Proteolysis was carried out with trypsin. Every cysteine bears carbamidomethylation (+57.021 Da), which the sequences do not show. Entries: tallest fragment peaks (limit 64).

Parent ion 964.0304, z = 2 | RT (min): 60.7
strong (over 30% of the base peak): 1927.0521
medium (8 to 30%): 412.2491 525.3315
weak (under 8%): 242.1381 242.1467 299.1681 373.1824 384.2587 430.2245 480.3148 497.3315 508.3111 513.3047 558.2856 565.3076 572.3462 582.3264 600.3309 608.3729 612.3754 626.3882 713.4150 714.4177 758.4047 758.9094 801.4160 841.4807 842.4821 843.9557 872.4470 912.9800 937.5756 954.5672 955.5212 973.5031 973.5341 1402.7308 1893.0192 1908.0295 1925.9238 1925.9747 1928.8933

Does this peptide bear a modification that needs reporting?
The answer is no.

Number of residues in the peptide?
It has 19 residues.

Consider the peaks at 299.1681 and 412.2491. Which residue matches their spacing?
The two peaks differ by 113.0810; this matches leucine or isoleucine (L/I), residue mass 113.0841.

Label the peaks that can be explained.
y5 572.35, y7 801.42, y8 872.45, y9 973.50, y14 1402.73, y15 2+ 758.40, b2 242.15, b3 299.17, b4 412.25, b5 525.33, b6 626.39, b7 713.42, b9 841.48, b10 954.57, y3-NH3 384.26, b5-NH3 508.31, b6-H2O 608.37, precursor-NH3 2+ 955.52, precursor 1927.05, y15 2+ M+1 758.91

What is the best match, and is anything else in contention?
LQGIITSGALTADNGNLIR
Confidence in the match: 0.99